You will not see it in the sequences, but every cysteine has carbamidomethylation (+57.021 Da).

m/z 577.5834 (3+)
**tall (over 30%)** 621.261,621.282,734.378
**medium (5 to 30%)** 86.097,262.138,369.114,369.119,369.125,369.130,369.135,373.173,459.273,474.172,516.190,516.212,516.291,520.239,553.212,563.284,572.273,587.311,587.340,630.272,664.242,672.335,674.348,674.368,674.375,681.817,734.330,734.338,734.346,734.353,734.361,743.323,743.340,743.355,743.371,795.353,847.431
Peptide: [Gln->pyro-Glu]-QPCPSESDIITEEDK
Certainty: 0.90
Mods: cyclisation to pyroglutamate on the N-terminus
Calculated monoisotopic mass: 1729.7353 Da
Error: -4.0 ppm
Share of listed intensity explained: 31%
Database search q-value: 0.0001
Measured neutral mass: 1729.728 Da
Order not fixed by the main ion series: Q1-C3, P4-S5, E6-D8, T11-E13, D14-K15
Ion assignments:
- y5, 621.282
- imm L/I, 86.097
- y6, 734.353
- PSESD internal, 516.190
- y2, 262.138
- b3, 369.125
- b5, 553.212
- b6-18, 664.242
- y3-18, 373.173
- y12^2, 681.817
- y7, 847.431

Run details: Taxonomy: Homo sapiens. Sample details: material: induced pluripotent stem cells; strain: 32R1-P32. Protease for the digest: trypsin. The peptides were measured on TripleTOF 5600.